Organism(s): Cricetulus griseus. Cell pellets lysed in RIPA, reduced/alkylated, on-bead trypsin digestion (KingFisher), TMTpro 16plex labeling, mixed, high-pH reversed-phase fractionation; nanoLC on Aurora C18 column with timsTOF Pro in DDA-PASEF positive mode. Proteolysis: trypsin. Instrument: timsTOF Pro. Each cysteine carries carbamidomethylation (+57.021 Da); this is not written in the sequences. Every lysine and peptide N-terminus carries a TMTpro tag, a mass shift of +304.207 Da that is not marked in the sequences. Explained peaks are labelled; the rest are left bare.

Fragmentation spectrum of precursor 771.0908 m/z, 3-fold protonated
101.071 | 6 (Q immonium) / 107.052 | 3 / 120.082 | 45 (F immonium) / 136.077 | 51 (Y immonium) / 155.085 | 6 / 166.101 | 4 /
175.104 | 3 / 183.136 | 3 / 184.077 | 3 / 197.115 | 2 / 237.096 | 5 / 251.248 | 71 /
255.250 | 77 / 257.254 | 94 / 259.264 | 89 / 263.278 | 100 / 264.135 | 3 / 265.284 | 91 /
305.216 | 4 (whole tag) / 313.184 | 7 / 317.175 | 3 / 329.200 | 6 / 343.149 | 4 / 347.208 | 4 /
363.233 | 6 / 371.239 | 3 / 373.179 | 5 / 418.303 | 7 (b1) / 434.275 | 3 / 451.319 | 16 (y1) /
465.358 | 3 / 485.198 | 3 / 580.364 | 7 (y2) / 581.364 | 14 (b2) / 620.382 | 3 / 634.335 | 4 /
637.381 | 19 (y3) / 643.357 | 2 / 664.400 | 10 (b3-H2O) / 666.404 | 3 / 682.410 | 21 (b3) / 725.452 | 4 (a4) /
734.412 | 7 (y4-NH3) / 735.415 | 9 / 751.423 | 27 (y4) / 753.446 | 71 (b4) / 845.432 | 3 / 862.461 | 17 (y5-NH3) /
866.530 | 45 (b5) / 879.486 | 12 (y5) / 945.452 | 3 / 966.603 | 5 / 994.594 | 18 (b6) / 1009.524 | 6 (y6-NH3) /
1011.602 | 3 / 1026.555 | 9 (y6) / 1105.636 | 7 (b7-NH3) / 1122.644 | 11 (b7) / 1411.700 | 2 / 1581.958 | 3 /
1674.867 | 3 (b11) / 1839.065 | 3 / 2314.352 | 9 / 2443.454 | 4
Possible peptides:
  LYTALQQYFQNGEK: 99%
Calculated monoisotopic mass: 2310.2505 Da; Intensity explained: 40%; Backbone bonds with an ion: 13 of 13; Order not shown by the fragments: none